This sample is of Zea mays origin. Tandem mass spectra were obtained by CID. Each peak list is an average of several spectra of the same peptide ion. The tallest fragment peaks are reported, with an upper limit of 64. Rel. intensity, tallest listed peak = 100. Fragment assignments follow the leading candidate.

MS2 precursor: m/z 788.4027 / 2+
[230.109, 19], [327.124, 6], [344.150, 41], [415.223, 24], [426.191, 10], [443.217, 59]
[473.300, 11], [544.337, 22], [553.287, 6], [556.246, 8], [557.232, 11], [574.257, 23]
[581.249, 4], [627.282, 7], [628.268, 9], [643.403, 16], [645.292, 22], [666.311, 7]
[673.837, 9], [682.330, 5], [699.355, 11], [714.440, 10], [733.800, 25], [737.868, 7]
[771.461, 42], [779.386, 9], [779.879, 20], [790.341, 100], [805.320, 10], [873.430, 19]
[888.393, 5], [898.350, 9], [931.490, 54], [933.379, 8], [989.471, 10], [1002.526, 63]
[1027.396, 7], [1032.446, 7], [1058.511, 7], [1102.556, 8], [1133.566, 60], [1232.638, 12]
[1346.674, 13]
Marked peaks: 473.300 [y(4)]; 544.337 [y(5) +A]; 643.403 [y(6) +V]; 714.440 [y(7) +A]; 771.461 [y(8) +G]; 931.490 [y(9) +C(cam)]; 1002.526 [y(10) +A]; 1133.566 [y(11) +M]; 1232.638 [y(12) +V]; 1346.674 [y(13) +N]; 673.837 [y(13)^2+]; 737.868 [y(14)^2+ +Q]; 230.109 [b(2) +TQ]; 344.150 [b(3) +N]; 443.217 [b(4) +V]; 574.257 [b(5) +M]; 645.292 [b(6) +A]; 805.320 [b(7) +C(cam)]; 933.379 [b(9) +GA]; 1032.446 [b(10) +V]; 327.124 [b(3)-17]; 426.191 [b(4)-17]; 556.246 [b(5)-18]; 557.232 [b(5)-17]; 627.282 [b(6)-18]; 628.268 [b(6)-17]; 415.223 [a(4)]; 779.386 [prec-18^2+]; 779.879 [prec-17^2+]
Best hit: TQNVMAC(cam)GAVANIVK 0.99
PTMs: carbamidomethylation on C7 | Elemental formula: C65H114N20O21S2 | Theoretical neutral mass: 1574.7909 Da | Share of listed intensity explained: 73%